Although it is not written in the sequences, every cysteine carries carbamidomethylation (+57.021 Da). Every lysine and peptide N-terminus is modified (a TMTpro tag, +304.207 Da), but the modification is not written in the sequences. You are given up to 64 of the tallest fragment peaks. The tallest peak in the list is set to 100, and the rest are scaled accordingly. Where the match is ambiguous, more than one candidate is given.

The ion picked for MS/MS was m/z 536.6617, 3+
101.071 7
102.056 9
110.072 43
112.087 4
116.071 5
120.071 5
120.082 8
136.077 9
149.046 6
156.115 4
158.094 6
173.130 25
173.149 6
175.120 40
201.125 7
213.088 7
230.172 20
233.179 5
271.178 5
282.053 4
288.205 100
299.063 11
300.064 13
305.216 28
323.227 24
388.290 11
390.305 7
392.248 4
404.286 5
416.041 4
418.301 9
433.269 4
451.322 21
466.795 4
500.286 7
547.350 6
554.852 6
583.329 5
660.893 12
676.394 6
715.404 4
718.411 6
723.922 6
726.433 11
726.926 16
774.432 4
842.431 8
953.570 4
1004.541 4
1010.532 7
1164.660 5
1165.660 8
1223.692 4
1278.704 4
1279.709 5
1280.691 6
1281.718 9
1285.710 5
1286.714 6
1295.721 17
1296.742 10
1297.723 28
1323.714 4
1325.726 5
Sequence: LEEKPDLR (0.99)
Modified residues: only the fixed ones; Formula: C59[13C]14H124N14[15N]4O21; Theoretical neutral mass: 1606.9540 Da; Share of listed intensity explained: 36%; Taxon: Mus musculus; Neutral mass: 1606.963 Da; Order taken from the database: P5-D6
Peaks accounted for:
| m/z | ion |
|---|---|
| 102.06 | E immonium |
| 112.09 | R-17 immonium |
| 158.09 | y1-17 |
| 175.12 | y1 |
| 271.18 | y2-17 |
| 288.21 | y2 |
| 305.22 | whole tag |
| 390.31 | a1 |
| 418.30 | b1 |
| 466.80 | y5^2 |
| 500.29 | y4 |
| 547.35 | b2 |
| 554.85 | b4^2 |
| 660.89 | b6^2 |
| 676.39 | b3 |
| 774.43 | internal-EKPD |

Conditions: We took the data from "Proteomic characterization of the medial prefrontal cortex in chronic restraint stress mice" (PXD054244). The biological source of the sample is Mus musculus. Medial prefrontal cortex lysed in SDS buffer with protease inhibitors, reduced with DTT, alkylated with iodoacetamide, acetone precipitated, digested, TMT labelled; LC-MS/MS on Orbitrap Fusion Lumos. Sample details: material: medial prefrontal cortex. Proteolytic enzyme: trypsin. Spectra from Orbitrap Fusion Lumos.